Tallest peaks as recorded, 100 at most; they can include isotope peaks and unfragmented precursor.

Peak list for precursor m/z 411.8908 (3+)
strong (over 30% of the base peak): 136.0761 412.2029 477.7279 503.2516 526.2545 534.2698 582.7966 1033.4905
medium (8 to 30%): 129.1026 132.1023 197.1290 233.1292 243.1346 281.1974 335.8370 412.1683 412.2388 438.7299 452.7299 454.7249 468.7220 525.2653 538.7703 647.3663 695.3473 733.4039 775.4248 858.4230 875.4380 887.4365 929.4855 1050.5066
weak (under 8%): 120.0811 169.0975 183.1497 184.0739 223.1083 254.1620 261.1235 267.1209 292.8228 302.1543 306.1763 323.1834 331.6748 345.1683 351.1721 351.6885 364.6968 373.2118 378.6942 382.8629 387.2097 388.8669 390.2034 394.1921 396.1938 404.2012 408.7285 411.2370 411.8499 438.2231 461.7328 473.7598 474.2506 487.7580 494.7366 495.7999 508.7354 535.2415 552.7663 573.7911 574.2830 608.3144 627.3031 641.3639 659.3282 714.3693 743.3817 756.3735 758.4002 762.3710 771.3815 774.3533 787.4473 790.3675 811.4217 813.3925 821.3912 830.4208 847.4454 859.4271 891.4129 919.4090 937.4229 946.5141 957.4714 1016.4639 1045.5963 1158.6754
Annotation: [(132.1023, "y1+ +L"), (254.1620, "b2+ +RP"), (875.4380, "b7+"), (438.2231, "b7++"), (487.7580, "b8++ +V"), (243.1346, "y2-NH3+"), (743.3817, "b6-H2O+"), (847.4454, "a7+"), (136.0761, "imm Y")]
Call: RPKESYNVQL - 90%
Mods: none
Formula: C54H88N16O17
Theoretical neutral mass: 1232.6513 Da
Precursor mass error: -0.6 ppm
Bonds covered: 4 of 9
Protein match: Nidogen-2 (NID2, Q14112)
Protein positions: 210-219
Taxon: Homo sapiens
Residues whose order the peaks leave open: R1-P2, K3-N7

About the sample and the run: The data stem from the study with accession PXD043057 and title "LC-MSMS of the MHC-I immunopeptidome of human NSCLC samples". This sample is of Homo sapiens origin. Recorded for this sample: material: lung tumor tissue; clinical group: non-small cell lung carcinoma; extract: MHC class I immunoprecipitation (W6/32), eluted peptides. Digestion: none; peptides measured without protease treatment. For these measurements the instrument was orbitrap.